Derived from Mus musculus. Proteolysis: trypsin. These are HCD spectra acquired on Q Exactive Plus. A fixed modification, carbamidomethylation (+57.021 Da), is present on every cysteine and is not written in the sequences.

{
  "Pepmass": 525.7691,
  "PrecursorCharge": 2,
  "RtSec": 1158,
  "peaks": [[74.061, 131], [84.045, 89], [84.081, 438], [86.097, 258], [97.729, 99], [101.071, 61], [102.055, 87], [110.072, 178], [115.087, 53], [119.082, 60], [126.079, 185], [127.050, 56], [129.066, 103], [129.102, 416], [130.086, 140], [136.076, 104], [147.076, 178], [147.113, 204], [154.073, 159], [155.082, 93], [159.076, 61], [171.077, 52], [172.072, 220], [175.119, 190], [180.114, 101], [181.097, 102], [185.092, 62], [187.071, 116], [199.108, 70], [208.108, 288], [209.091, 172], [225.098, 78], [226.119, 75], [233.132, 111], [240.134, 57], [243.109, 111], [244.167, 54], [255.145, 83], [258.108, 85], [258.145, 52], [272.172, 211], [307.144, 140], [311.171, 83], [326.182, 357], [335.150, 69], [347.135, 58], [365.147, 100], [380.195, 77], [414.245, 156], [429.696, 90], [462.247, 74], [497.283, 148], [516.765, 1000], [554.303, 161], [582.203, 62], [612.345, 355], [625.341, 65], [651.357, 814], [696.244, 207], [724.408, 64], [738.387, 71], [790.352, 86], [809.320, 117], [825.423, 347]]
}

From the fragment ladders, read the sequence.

The precursor sits at m/z 525.7691 with charge 2+, so the neutral mass is 1049.524 Da.

The y ions, taken from the C-terminus, build up from water plus a proton (19.018):
y1 175.119: +156.101 = R
y2 272.172: +97.053 = P
y4 497.283: +225.111 = a gap that could be P + Q
y5 554.303: +57.020 = G
y6 651.357: +97.054 = P
y7 738.387: +87.030 = S
y8 825.423: +87.036 = S
Step from the final y ion to the whole peptide (MH+): 225.11 = a gap that could be P + Q

That gives (225.11 Da)SSPG(225.111 Da)PR; these steps do not settle the rest.

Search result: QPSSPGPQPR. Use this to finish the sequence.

- QP: calculated 225.111, observed 225.11
- PQ: calculated 225.111, observed 225.111
Peptide mass: 1049.525 Da (calculated).

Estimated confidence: 99%
Peak annotations:
imm Q-NH3: 84.045
a1: 101.071
y1: 175.119
b2-H2O: 208.108
b2-NH3: 209.091
b2: 226.119
y2-NH3: 255.145
y2: 272.172
y6++: 326.182
internal-PGPQ: 380.195
y4: 497.283
parent-H2O++: 516.765
y5: 554.303
y6: 651.357
y7: 738.387
y8: 825.423